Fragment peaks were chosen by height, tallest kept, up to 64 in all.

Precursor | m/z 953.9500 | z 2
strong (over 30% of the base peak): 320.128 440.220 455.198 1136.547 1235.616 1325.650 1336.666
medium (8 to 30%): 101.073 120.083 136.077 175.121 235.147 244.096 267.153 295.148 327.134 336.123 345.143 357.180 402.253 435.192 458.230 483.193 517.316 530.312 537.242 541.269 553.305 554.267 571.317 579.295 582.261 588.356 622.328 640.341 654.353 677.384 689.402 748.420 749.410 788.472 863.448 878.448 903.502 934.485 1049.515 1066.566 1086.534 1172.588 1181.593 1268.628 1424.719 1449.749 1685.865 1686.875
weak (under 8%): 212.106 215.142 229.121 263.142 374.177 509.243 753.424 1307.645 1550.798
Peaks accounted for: [(101.073, "immonium Q"), (120.083, "immonium F"), (136.077, "immonium Y"), (175.121, "y(1)+"), (320.128, "b(3)+"), (336.123, "internal-GDY"), (435.192, "internal-GDYV"), (455.198, "a(4)+"), (483.193, "b(4)+"), (517.316, "y(4)+"), (554.267, "a(5)+"), (582.261, "b(5)+"), (588.356, "y(5)+"), (689.402, "y(6)+"), (788.472, "y(7)+"), (903.502, "y(8)+"), (1066.566, "y(9)+"), (1181.593, "y(10)+"), (1268.628, "y(11)+"), (1307.645, "y(12)-H2O+"), (1325.650, "y(12)+"), (1424.719, "y(13)+")]
Peptide matches:
  FGDYVGSDYDVTATQLR (0.90)
Elemental formula: C84H123N21O30; Error: +5.8 ppm; Bond coverage: 12 of 16; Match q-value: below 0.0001; Precursor neutral mass: 1905.885 Da
Looks chimeric with: IDQTLTVSDADAFQQVR/2 at m/z 953.99, with b(2)+ 229.121, b(3)+ 357.180, y(3)+ 402.253, b(4)+ 458.230, y(4)+ 530.312, b(5)+ 571.317, y(5)+ 677.384, y(6)+ 748.420, y(7)+ 863.448, y(8)+ 934.485, y(9)+ 1049.515, y(10)+ 1136.547, y(11)+ 1235.616, y(12)+ 1336.666, y(13)+ 1449.749, y(14)+ 1550.798

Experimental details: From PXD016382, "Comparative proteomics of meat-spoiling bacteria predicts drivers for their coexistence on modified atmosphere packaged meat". Conditions of this sample: material: bacterial cells; medium: meat simulation medium; time: exponential growth phase. Proteins were subjected to digestion with trypsin. Fragmentation was carried out by HCD, with Q Exactive HF-X as the instrument.